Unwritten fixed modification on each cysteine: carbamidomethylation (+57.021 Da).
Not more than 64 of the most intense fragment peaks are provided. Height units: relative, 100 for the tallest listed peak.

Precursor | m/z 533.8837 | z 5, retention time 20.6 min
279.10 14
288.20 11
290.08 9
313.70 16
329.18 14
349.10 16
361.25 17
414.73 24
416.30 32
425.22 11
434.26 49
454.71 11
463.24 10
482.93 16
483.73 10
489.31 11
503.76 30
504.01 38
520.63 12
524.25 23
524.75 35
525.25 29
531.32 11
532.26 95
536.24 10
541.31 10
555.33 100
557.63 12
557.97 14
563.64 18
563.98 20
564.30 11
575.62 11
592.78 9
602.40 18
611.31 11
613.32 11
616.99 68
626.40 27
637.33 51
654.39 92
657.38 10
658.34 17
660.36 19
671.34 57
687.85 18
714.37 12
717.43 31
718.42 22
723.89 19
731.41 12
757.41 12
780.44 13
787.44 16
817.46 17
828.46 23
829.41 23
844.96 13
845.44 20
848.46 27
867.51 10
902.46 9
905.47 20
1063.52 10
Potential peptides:
1. VRELGVYCEIHRPDLPAEDIRK (99%)
Mods: only the fixed ones
Elemental formula: C116H189N35O35S
Monoisotopic mass: 2664.3806 Da
Mass error: +0.6 ppm
Share of listed intensity explained: 43%
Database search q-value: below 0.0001
Protein: GMP synthase [glutamine-hydrolyzing] (guaA, Q1D5W6)
Position in protein: 25-46
Taxon: Myxococcus xanthus
Precursor neutral mass: 2664.382 Da
Peak identities: 414.73 is y7²⁺ | 416.30 is y3 | 482.93 is y12³⁺ | 520.63 is y13³⁺ | 531.32 is y4 | 555.33 is b5 | 563.64 is y14³⁺ | 563.98 is y14³⁺ isotope | 575.62 is b14³⁺ | 613.32 is b15³⁺ | 616.99 is y15³⁺ | 626.40 is a6 | 654.39 is b6 | 660.36 is y5 | 671.34 is y16³⁺ | 714.37 is y6-NH3 | 723.89 is y12²⁺ | 731.41 is y6 | 780.44 is y13²⁺ | 817.46 is b7 | 828.46 is y7 | 844.96 is y14²⁺
Apparently also in the isolation window: CGMDLQTLK (2+, m/z 533.26): 349.10 is b3 | 361.25 is y3 | 489.31 is y4 | 848.46 is y7 | 905.47 is y8

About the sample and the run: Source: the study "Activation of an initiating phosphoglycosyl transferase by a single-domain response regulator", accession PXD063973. The sample was obtained from Myxococcus xanthus DK 1622. Conditions of this sample: strain: DK1622 background; material: cells. Digest: trypsin. Fragmentation: HCD; instrument: Orbitrap Exploris 480.